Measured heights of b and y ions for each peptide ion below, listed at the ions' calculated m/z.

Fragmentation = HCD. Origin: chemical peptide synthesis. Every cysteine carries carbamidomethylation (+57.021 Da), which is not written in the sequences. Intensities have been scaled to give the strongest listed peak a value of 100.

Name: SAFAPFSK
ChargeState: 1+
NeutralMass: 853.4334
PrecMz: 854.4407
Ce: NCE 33
mz: [147.1128, 159.0764, 234.1448, 306.1448, 377.1819, 381.2133, 474.2347, 478.2660, 549.3031, 621.3031, 696.3715]
intensity: [2, 2, 29, 30, 8, 10, 4, 100, 18, 2, 6]
ann: ["y1", "b2", "y2", "b3", "b4", "y3", "b5", "y4", "y5", "b6", "y6"]

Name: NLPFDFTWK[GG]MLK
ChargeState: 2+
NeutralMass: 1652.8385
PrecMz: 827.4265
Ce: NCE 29
mz: [147.1128, 228.1343, 260.1969, 325.1870, 391.2374, 633.3752, 665.3367, 713.8630, 819.4545, 920.5023, 1067.5707, 1182.5975, 1329.6660, 1426.7188]
intensity: [11, 18, 6, 7, 5, 8, 6, 100, 12, 14, 13, 21, 13, 40]
ann: ["y1", "b2", "y2", "b3", "y3", "y4", "y9^2", "y10^2", "y5", "y6", "y7", "y8", "y9", "y10"]

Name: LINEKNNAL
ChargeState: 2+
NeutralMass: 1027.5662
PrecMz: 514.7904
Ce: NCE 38
mz: [132.1019, 203.1390, 227.1754, 317.1819, 341.2183, 413.7245, 431.2249, 449.2431, 470.2609, 559.3198, 598.3559, 688.3624, 712.3988, 802.4053, 826.4418, 897.4789, 915.4894]
intensity: [69, 27, 100, 3, 25, 2, 8, 2, 13, 64, 6, 20, 18, 55, 14, 4, 7]
ann: ["y1", "y2", "b2", "y3", "b3", "b7^2", "y4", "b8^2", "b4", "y5", "b5", "y6", "b6", "y7", "b7", "b8", "y8"]

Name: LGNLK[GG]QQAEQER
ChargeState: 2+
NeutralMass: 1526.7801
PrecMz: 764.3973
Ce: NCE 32
mz: [171.1128, 175.1190, 285.1557, 304.1616, 398.2398, 432.2201, 561.2627, 565.7811, 622.3231, 632.2998, 640.3777, 679.3445, 707.8553, 760.3584, 768.4363, 888.4170, 896.4948, 967.5320, 1096.5746, 1130.5549, 1224.6332, 1243.6389, 1357.6819, 1414.7034]
intensity: [4, 13, 39, 7, 8, 16, 19, 15, 11, 42, 12, 6, 12, 53, 5, 100, 2, 2, 2, 56, 2, 8, 1, 2]
ann: ["b2", "y1", "b3", "y2", "b4", "y3", "y4", "y8^2", "y9^2", "y5", "b5", "y10^2", "y11^2", "y6", "b6", "y7", "b7", "b8", "b9", "y8", "b10", "y9", "y10", "y11"]

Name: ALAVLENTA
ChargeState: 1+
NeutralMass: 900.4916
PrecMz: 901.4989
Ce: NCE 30
mz: [185.1284, 191.1026, 256.1656, 305.1456, 355.2340, 468.3181, 547.2722, 597.3607, 812.4512, 830.4618]
intensity: [17, 5, 100, 9, 89, 22, 8, 19, 9, 12]
ann: ["b2", "y2", "b3", "y3", "b4", "b5", "y5", "b6", "b8", "y8"]